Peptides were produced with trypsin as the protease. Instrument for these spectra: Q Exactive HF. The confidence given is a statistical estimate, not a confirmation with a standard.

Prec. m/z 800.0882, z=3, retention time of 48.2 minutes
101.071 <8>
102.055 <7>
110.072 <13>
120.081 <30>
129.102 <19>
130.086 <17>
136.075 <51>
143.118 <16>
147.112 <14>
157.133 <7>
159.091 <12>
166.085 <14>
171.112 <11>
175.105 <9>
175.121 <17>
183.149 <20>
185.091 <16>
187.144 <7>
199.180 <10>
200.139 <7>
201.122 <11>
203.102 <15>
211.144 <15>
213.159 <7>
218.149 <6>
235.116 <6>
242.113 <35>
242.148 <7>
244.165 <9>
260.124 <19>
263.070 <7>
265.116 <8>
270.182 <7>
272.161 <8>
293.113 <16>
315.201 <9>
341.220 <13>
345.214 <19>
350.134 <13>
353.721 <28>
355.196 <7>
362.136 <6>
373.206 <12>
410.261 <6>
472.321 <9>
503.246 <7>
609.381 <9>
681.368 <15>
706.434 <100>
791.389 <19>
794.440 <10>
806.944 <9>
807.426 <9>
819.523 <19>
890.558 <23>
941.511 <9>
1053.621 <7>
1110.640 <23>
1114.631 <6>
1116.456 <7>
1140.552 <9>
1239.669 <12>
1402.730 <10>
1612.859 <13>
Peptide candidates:
#1 ALRDQLQEGEFGLFLGTAHPAK [good]
PTMs: none | Matched intensity: 21% | Cleavages seen: 7 of 21 | Observed mass: 2397.243 Da | Order not shown by the fragments: A1-E10, F11-L13, G16-H19
Ions assigned:
* 101.071 = Imm-Q
* 102.055 = Imm-E
* 110.072 = Imm-H
* 120.081 = Imm-F
* 129.102 = y1-H2O+
* 130.086 = y1-NH3+
* 147.112 = y1+
* 157.133 = a2+
* 200.139 = y2-H2O+
* 201.122 = y2-NH3+
* 218.149 = y2+
* 315.201 = y3+
* 681.368 = y7+
* 794.440 = y8+
* 941.511 = y9+
* 1140.552 = b10+
Probable co-eluting peptide: TTGIVM(ox)DSGDGVTHTVPIYEGYALPHAILR, charge 4, m/z 800.66; its peaks: b2+ 203.102, b3+ 260.124, b4+ 373.206, y4+ 472.321, y5+ 609.381, y6+ 706.434, y8+ 890.558, y9+ 1053.621, y10+ 1110.640